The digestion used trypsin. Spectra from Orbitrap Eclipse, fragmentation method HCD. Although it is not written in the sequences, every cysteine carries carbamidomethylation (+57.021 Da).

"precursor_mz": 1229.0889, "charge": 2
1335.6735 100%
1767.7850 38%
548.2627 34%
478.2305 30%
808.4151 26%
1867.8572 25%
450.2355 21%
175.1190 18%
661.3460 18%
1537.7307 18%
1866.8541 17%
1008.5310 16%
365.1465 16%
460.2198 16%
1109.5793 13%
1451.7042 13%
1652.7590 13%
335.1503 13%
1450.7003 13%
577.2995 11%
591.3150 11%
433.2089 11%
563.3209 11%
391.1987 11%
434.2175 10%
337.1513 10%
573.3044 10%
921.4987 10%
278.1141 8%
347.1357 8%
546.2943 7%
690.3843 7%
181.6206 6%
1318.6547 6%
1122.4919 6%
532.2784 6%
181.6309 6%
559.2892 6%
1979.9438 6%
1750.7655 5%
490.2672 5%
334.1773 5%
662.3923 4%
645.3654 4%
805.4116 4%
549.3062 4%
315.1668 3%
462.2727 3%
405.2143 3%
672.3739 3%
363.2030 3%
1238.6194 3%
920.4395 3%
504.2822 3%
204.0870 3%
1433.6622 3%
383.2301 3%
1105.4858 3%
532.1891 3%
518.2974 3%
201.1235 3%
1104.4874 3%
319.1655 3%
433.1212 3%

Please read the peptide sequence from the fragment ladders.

For precursor m/z 1229.0889 and charge 2+: neutral mass 2456.163 Da.

y ladder from the C-terminus, baseline water + proton = 19.018:
y1 175.1190: +156.1012 = R
y2 335.1503: +160.0313 = C(+57.02)
y3 434.2175: +99.0672 = V
y4 548.2627: +114.0452 = N
y5 661.3460: +113.0833 = L/I
y6 808.4151: +147.0691 = F
y7 921.4987: +113.0836 = L/I
y8 1008.5310: +87.0323 = S
y9 1109.5793: +101.0483 = T
y10 1238.6194: +129.0401 = E
y11 1335.6735: +97.0541 = P
y12 1450.7003: +115.0268 = D
y13 1537.7307: +87.0304 = S
y14 1652.7590: +115.0283 = D
y15 1767.7850: +115.0260 = D
y16 1866.8541: +99.0691 = V
y17 1979.9438: +113.0897 = L/I
Remainder from the last y ion to MH+: 477.23 = residues left unassigned

Reading the b ions from the N-terminus, with a proton (1.007) as the start:
b2 201.1235: +200.1162 = a gap that may be L/I + S, or T + V (this step gives no order)
b? 315.1668: +114.0433 = a gap consistent with N, or G + G
b? 478.2305: +163.0637 = Y
b? 591.3150: +113.0845 = L/I
b? 690.3843: +99.0693 = V
b? 805.4116: +115.0273 = D
b? 920.4395: +115.0279 = D
b? 1122.4919: +202.0524 = a gap that may be D + S (this step gives no order)

That gives <gap 200.1162><gap 114.0433>YLVDDSDPETSLFLNVCR; these steps do not settle the rest. Mass does not tell L from I, so L stands for either.

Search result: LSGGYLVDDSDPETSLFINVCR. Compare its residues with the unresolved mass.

Gap 200.1162 -> LS (200.116)
Gap 114.0433 -> GG (114.043)
Calculated mass 2456.153 Da; observed 2456.163 Da.

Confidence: very high, 99%
Assigned peaks:
ion	m/z
y1	175.1190
b2	201.1235
GGY internal	278.1141
b4	315.1668
GYL internal	334.1773
y2	335.1503
SGGY internal	365.1465
GGYL internal	391.1987
DDSD internal	433.1212
y3	434.2175
a5	450.2355
b5-H2O	460.2198
b5	478.2305
y4	548.2627
a6	563.3209
b6-H2O	573.3044
b6	591.3150
y5	661.3460
a7	662.3923
b7-H2O	672.3739
b7	690.3843
b8	805.4116
y6	808.4151
b9	920.4395
y7	921.4987
y8	1008.5310
b11-H2O	1104.4874
b11-H2O iso1	1105.4858
y9	1109.5793
b11	1122.4919
y10	1238.6194
y11-NH3	1318.6547
y11	1335.6735
y12-NH3	1433.6622
y12	1450.7003
y12 iso1	1451.7042
y13	1537.7307
y14	1652.7590
y15-NH3	1750.7655
y15	1767.7850
y16	1866.8541
y16 iso1	1867.8572
y17	1979.9438